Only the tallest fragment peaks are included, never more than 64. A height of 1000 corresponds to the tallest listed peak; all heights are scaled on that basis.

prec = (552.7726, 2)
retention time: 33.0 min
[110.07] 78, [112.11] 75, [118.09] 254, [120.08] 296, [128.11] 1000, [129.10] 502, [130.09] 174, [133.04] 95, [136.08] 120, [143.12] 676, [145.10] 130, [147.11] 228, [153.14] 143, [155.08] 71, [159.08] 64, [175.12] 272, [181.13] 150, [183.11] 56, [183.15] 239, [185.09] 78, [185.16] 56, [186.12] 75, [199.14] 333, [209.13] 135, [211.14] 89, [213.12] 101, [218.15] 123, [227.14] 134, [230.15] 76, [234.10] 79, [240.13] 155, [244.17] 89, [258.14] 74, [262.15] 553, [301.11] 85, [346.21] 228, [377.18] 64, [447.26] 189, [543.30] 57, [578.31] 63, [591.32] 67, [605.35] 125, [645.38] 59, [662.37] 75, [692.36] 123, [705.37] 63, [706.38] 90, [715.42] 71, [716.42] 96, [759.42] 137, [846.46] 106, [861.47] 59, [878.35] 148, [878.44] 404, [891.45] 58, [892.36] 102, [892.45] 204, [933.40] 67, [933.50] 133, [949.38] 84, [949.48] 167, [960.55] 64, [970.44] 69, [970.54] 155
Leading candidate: (ac)-LAGENMTGAAK
Probability correct: 99%
Other possibilities: none in contention
Mods: acetylation on the N-terminus
Formula: C45H77N13O17S
Theoretical neutral mass: 1103.5281 Da
Intensity explained: 31%
Cleavages seen: 5 of 10
Precursor neutral mass: 1103.531 Da
Annotated peaks:
147.11,y1
218.15,y2
346.21,y4
447.26,y5
227.14,b2
129.10,y1-H2O
130.09,y1-NH3
209.13,b2-H2O
128.11,a1
199.14,a2
301.11,int GEN

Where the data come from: Organism: Homo sapiens. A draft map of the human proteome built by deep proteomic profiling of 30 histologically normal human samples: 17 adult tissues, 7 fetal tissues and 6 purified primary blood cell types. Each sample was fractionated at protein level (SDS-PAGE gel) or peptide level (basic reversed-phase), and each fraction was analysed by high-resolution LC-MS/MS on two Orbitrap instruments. Sample details: clinical group: histologically normal; time: adult; material: adrenal gland; extract: SDS-PAGE gel protein fractionation; method: gel fractionation, LTQ Orbitrap Elite; fraction: 12. The digestion used trypsin. Which fragmentation method? HCD.